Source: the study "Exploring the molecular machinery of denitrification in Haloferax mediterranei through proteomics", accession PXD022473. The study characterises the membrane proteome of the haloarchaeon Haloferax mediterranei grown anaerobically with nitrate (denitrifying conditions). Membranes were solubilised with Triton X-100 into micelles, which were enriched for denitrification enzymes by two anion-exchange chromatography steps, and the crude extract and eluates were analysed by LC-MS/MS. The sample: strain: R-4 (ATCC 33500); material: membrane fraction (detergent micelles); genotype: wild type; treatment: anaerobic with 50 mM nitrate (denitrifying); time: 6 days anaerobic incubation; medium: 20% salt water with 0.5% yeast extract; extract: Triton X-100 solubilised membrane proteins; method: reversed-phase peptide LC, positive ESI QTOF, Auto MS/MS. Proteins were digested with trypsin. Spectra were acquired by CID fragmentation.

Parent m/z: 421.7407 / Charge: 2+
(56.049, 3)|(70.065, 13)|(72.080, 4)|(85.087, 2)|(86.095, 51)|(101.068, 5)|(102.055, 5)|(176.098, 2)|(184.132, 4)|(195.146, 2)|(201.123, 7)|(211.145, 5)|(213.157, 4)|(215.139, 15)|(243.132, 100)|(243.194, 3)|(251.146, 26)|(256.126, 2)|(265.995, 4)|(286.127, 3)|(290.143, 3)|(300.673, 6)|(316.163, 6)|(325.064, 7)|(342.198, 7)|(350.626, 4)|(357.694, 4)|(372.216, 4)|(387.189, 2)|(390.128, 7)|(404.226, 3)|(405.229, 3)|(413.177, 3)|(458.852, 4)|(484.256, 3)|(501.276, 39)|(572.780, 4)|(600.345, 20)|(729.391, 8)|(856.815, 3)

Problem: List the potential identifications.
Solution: IQ[Deamidated]VPASAR
Reliability: highly likely
Close rivals: none close

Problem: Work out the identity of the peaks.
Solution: y4 404.226, y5 +P 501.276, y5(2+) 251.146, y6 +V 600.345, y6(2+) 300.673, y7 +Q[Deamidated] 729.391, b2 +IQ[Deamidated] 243.132, b3 +V 342.198, y3-NH3 316.163, y5-NH3 484.256, a2 215.139, int PAS 256.126, imm(P) 70.065, imm(V) 72.080, imm(L/I) 86.095

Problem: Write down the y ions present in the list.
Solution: y4, y5, y6 and y7.